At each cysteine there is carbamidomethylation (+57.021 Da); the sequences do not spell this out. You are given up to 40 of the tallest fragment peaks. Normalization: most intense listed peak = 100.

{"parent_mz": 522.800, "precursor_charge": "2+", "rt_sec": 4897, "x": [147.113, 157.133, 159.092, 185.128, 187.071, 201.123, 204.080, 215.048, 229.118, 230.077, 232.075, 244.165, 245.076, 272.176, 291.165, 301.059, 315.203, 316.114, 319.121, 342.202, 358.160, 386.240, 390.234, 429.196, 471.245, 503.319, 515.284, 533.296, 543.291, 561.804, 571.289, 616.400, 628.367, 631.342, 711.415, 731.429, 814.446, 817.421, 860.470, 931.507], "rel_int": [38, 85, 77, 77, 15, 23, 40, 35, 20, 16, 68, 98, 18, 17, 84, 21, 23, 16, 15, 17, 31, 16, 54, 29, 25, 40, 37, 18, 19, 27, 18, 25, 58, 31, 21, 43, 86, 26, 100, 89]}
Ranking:
- IAEDILVSGK - 99%
PTMs: none
Chemical formula: C46H81N11O16
Calculated mass: 1043.5863 Da
Bonds covered: 8 of 9
Source protein: thymidine phosphorylase (B9G79_00445, A0A1Z3N3V4)
Protein's organism: Bdellovibrio bacteriovorus
Precursor neutral mass: 1043.585 Da
Ions assigned:
  147.113 y1
  157.133 a2
  185.128 b2
  201.123 internal DI-CO
  229.118 internal DI
  245.076 internal ED
  291.165 y3
  316.114 internal AED
  342.202 internal DIL
  358.160 internal EDI
  390.234 y4
  429.196 b4
  471.245 internal EDIL
  503.319 y5
  616.400 y6
  731.429 y7
  860.470 y8
  931.507 y9
Probably co-isolated: ACWLEAAPK, charge 2, m/z 523.26; its peaks: b2 232.075, y2 244.165, y3 315.203, y4 386.240, y5 515.284, y6 628.367, y7 814.446

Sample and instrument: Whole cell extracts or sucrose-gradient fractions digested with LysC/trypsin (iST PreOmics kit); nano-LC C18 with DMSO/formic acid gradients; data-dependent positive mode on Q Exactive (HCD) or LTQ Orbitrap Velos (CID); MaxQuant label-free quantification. The sample: organism: Bdellovibrio bacteriovorus; material: cells; extract: whole cell extract; method: Q Exactive, HCD, 120 min gradient. Proteolysis was carried out with trypsin. Fragmentation technique: HCD.